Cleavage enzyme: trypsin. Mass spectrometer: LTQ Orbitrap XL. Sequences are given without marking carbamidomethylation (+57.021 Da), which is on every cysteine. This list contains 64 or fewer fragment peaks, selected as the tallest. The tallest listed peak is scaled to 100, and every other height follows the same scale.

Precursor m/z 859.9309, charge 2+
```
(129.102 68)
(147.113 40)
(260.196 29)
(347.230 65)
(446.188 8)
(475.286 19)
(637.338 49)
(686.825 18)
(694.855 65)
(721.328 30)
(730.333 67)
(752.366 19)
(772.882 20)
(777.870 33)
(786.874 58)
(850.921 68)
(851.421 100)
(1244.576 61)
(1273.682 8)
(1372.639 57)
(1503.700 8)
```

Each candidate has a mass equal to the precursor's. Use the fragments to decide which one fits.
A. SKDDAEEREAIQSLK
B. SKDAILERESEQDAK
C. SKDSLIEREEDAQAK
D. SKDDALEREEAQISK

A = SKDDAEEREAIQSLK. The matched b and y ions number 15 for A, 5 for B, 5 for C and 13 for D.

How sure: confident, 99%
Labelled peaks: 129.102 y1-H2O, 147.113 y1, 260.196 y2, 347.230 y3, 446.188 b4, 475.286 y4, 637.338 y11²⁺, 686.825 b12²⁺, 694.855 y12²⁺, 721.328 b13-H2O²⁺, 730.333 b13²⁺, 752.366 y13²⁺, 777.870 b14-H2O²⁺, 786.874 b14²⁺, 850.921 prec-H2O²⁺, 851.421 prec-NH3²⁺, 1244.576 b11, 1273.682 y11, 1372.639 b12, 1503.700 y13